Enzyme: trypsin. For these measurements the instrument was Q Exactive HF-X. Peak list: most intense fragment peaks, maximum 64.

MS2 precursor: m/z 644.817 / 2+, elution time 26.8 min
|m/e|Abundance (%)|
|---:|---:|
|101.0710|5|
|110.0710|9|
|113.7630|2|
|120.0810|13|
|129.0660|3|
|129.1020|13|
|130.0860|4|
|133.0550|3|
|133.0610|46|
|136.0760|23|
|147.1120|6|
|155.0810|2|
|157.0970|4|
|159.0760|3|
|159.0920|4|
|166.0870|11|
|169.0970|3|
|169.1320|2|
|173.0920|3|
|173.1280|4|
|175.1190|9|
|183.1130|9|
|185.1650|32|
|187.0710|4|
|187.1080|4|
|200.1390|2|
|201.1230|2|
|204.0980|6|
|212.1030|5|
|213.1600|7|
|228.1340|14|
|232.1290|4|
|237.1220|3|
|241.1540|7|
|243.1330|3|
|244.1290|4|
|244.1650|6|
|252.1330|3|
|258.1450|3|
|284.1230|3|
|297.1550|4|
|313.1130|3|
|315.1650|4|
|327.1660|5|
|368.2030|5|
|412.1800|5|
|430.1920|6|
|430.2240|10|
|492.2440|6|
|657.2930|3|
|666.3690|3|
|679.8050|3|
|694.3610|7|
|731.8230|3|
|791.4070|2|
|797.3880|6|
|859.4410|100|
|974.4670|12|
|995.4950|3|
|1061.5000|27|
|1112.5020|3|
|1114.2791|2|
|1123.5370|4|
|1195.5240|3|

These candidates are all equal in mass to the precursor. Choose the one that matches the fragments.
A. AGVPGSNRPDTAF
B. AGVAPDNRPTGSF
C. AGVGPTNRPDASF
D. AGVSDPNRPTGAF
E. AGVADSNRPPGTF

Select D (AGVSDPNRPTGAF).

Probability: 0.99
Peaks accounted for:
mz,ion
101.0710,a2
120.0810,imm(F)
129.0660,b2
129.1020,int(GV-CO)
157.0970,int(GV)
159.0760,int(TG)
166.0870,y1
169.0970,int(VS-H2O)
187.1080,int(VS)
200.1390,a3
212.1030,int(PN)
228.1340,b3
237.1220,y2
244.1290,int(GVS)
297.1550,b4-H2O
315.1650,b4
327.1660,int(PTGA)
368.2030,int(PNR)
412.1800,b5-H2O
430.1920,b5
430.2240,y8(2+)
492.2440,y5
797.3880,b8
859.4410,y8
974.4670,y9
995.4950,b10
1061.5000,y10
1123.5370,b12